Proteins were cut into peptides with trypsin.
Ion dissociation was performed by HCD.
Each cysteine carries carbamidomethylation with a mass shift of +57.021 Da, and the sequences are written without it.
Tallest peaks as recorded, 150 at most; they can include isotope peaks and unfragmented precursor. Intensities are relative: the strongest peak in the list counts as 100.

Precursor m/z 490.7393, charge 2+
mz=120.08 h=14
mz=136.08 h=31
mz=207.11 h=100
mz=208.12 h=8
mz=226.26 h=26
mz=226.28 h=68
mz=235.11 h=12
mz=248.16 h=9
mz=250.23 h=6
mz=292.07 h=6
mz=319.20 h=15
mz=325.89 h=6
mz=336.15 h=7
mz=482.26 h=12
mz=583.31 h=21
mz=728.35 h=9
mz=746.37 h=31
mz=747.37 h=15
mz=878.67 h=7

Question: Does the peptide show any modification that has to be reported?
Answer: Nope.

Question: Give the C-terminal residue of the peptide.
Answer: K = lysine.

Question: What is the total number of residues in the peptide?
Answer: The peptide is 8 residues long.

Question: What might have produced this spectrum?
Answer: {"SFYTYATK": "99%"}

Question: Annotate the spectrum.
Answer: 248.16: y2; 319.20: y3; 482.26: y4; 583.31: y5; 746.37: y6; 235.11: b2; 728.35: y6-H2O; 207.11: a2; 336.15: internal TYA; 120.08: immonium F; 136.08: immonium Y; 208.12: a2 iso1; 747.37: y6 iso1

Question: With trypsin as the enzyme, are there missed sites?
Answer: Missed cleavages: none.

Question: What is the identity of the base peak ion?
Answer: The peak at m/z 207.11 comes from a2, that is, the first 2 residues (SF), charge 1+, minus CO.

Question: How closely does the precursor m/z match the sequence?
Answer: From the calculated m/z, 490.7398, an error of -1.1 ppm follows.

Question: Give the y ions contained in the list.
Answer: y2, y3, y4, y5 and y6.